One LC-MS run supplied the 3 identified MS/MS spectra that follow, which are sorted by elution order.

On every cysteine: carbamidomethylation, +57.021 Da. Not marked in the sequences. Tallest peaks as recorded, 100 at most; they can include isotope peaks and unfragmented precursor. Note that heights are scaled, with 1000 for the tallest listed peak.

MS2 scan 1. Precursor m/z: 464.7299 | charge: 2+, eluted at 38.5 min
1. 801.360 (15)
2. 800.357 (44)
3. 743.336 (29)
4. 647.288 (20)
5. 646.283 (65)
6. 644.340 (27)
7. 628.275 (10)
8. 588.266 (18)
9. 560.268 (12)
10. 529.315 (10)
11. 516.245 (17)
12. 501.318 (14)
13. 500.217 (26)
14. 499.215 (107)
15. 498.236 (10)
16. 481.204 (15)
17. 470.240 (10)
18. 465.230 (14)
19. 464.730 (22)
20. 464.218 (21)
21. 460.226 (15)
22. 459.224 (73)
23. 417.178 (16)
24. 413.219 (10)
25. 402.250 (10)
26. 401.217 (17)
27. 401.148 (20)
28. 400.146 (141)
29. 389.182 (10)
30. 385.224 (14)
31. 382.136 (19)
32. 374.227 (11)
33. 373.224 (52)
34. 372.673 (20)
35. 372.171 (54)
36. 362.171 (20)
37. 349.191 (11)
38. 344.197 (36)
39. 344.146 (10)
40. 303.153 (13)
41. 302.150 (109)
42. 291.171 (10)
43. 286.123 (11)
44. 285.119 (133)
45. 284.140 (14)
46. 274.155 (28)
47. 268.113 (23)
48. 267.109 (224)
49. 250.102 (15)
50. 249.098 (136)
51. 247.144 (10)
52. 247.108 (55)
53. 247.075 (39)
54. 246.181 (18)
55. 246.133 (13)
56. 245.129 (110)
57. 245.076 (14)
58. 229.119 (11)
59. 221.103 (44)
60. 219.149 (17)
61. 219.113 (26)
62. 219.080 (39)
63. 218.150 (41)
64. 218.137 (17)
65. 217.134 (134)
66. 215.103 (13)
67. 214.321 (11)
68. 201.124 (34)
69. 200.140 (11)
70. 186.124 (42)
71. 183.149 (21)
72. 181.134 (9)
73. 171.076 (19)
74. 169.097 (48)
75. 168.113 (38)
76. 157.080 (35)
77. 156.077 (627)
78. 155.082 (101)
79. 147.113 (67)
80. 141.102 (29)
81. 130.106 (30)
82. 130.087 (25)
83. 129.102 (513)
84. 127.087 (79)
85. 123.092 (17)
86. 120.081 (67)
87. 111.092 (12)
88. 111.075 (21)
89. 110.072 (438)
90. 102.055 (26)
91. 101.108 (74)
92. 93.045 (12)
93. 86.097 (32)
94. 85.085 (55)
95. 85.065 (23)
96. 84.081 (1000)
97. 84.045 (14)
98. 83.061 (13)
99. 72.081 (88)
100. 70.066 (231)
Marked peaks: imm. P 70.066; imm. V 72.081; imm. E-H2O 84.045; imm. K-NH3 84.081; imm. K-NH3 isotope 85.085; a1 101.108; imm. E 102.055; imm. H 110.072; imm. H isotope 111.075; imm. F 120.081; internal GP-CO 127.087; internal GP 155.082; y1 156.077; y1 isotope 157.080; b2-H2O 168.113; b2-NH3 169.097; b2 186.124; internal VD 215.103; internal PF-CO 217.134; internal PF-CO isotope 218.137; internal FV-CO 219.149; internal DE 245.076; internal PF 245.129; internal PF isotope 246.133; internal FV 247.144; y2-H2O 267.109; y2-H2O isotope 268.113; y2 285.119; y2 isotope 286.123; internal GPF 302.150; internal GPF isotope 303.153; internal VDE 344.146; internal PFV 344.197; internal FVD 362.171; y6 2+ 372.171; y6 2+ isotope 372.673; y3-H2O 382.136; y3 400.146; y3 isotope 401.148; internal GPFV 401.217; b4-NH3 413.219; internal PFVD 459.224; internal PFVD isotope 460.226; parent 2+ 464.730; parent 2+ isotope 465.230; y4-H2O 481.204; y4 499.215; y4 isotope 500.217; a5 501.318; b5 529.315; internal PFVDE 588.266; y5-H2O 628.275; b6 644.340; y5 646.283; y5 isotope 647.288; y6 743.336; y7 800.357; y7 isotope 801.360
Best hit: KGPFVDEH
How sure: 99%
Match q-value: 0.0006 | Residues whose order the peaks leave open: none

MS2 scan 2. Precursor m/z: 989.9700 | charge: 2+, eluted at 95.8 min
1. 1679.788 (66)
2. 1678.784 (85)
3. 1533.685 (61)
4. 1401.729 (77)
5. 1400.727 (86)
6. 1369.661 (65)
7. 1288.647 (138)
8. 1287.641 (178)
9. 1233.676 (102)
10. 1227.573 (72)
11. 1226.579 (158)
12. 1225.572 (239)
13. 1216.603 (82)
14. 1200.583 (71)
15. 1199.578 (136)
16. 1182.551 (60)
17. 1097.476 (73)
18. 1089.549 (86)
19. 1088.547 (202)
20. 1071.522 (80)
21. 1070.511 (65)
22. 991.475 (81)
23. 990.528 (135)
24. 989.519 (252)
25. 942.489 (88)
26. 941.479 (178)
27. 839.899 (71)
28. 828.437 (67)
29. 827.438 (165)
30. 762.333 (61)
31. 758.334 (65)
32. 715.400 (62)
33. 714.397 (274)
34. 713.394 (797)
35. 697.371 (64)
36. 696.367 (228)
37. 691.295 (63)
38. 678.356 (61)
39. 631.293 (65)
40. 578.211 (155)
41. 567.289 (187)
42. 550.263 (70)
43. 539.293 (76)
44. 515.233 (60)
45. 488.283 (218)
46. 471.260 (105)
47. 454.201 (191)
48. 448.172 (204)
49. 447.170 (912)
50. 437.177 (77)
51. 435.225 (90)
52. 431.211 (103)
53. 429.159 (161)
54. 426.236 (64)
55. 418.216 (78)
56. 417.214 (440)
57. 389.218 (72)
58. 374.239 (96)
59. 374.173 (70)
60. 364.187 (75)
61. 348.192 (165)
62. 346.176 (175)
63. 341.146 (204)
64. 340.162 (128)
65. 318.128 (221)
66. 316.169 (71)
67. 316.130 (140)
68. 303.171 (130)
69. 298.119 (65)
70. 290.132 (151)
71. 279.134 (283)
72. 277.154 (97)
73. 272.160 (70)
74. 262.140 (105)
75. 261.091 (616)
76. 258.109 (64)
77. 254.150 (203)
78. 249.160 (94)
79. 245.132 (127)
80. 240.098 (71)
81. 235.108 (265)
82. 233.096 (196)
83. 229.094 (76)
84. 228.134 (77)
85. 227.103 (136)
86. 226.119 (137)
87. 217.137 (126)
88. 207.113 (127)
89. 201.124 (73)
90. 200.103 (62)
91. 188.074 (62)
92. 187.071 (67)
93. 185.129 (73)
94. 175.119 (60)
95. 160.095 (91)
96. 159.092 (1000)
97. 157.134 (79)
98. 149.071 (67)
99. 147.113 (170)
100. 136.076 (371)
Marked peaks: y1 147.113; internal LA-CO 157.134; imm. W 159.092; imm. W isotope 160.095; internal LA 185.129; internal AQ 200.103; internal ML-CO 217.137; internal PQ 226.119; internal NI 228.134; internal NN 229.094; a2 233.096; internal ML 245.132; b2 261.091; internal WM-CO 290.132; internal EW-H2O 298.119; internal EW 316.130; internal MLA 316.169; internal WM 318.128; internal NPQ 340.162; y3 374.239; b3-H2O 429.159; internal WML 431.211; b3 447.170; b3 isotope 448.172; internal NNPQ 454.201; y4-NH3 471.260; y4 488.283; internal PQNNI 567.289; b4 578.211; b5 691.295; y6-NH3 696.367; y6-NH3 isotope 697.371; y6 713.394; y6 isotope 714.397; y6 2nd isotope 715.400; b6 762.333; y7 827.438; y7 isotope 828.437; y8 941.479; y8 isotope 942.489; y9-NH3 1071.522; y9 1088.547; y9 isotope 1089.549; y10-NH3 1199.578; y10-NH3 isotope 1200.583; y10 1216.603; y11 1287.641; y11 isotope 1288.647; y12 1400.727; y12 isotope 1401.729
Best hit: MEWMLAQFNNPQNNIK at M+1
How sure: 99%
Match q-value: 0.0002 | Residues whose order the peaks leave open: M1-E2, P11-Q12, N14-I15

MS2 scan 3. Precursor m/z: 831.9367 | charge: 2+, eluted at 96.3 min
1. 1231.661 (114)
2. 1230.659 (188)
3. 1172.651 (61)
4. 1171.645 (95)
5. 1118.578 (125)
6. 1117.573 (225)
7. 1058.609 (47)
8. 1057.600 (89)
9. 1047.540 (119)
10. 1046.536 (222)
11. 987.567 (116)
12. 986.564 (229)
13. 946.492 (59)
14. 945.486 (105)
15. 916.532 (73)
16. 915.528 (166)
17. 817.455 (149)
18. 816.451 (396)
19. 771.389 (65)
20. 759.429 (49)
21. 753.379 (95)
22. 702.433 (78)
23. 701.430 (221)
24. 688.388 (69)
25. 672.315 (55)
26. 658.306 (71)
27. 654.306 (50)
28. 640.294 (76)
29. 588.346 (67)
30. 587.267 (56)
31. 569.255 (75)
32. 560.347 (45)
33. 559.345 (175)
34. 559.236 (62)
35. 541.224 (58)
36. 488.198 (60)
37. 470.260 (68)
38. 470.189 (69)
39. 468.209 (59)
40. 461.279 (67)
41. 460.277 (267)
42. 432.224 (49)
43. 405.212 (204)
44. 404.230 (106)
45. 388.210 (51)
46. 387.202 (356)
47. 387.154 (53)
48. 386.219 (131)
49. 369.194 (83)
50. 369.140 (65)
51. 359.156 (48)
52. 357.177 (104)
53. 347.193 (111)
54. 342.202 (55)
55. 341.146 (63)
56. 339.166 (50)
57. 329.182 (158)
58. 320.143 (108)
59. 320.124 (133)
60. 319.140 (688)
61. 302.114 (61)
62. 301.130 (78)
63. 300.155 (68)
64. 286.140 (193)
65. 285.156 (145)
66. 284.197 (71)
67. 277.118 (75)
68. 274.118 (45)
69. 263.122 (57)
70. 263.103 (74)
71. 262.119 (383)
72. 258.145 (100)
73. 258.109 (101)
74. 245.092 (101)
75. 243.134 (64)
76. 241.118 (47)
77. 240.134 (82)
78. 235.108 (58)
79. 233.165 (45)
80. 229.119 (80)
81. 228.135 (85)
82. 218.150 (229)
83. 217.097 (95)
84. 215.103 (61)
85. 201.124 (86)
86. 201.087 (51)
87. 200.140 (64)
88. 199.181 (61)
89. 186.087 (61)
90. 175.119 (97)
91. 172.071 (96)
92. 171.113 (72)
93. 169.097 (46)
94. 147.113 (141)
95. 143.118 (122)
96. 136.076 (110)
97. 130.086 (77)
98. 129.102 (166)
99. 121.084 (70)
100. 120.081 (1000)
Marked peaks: imm. F 120.081; imm. F isotope 121.084; y1-H2O 129.102; y1-NH3 130.086; internal GI-CO 143.118; y1 147.113; internal GI 171.113; internal NG 172.071; y2-H2O 200.140; internal AE 201.087; y2-NH3 201.124; y2 218.150; internal EV 229.119; internal LE 243.134; b2-NH3 245.092; internal EGA 258.109; b2 262.119; b2 isotope 263.122; internal GIL 284.197; internal NGI 285.156; internal AEV 300.155; b3-H2O 301.130; b3-NH3 302.114; b3 319.140; b3 isotope 320.143; y3-H2O 329.182; internal EVL 342.202; y3 347.193; internal GAEV 357.177; internal ATEG 359.156; internal EGAE 387.154; a4 404.230; b4 432.224; y4 460.277; y4 isotope 461.279; y5 559.345; y5 isotope 560.347; y6 688.388; y7 759.429; y8 816.451; y8 isotope 817.455; y9 945.486; y9 isotope 946.492; y10 1046.536; y10 isotope 1047.540; y11 1117.573; y11 isotope 1118.578; y12 1230.659; y12 isotope 1231.661
Best hit: FNGILATEGAEVLEAK at M+1
How sure: 90%
Residues whose order the peaks leave open: F1-N2

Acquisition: Source organism: Staphylococcus aureus. The study asks how a phage-resistant clinical Staphylococcus aureus strain of sequence type 239 responds to infection with a Herelleviridae phage. Exponential cultures were either infected with phage vB_SauM-515A1 at MOI 10 or left uninfected for 30 min, in three biological replicates, and analysed by proteomics alongside transcriptomics. Recorded for this sample: strain: SA191REV (sequence type 239); material: cells; medium: LB. Digest: trypsin. The measurements were made on Q Exactive HF.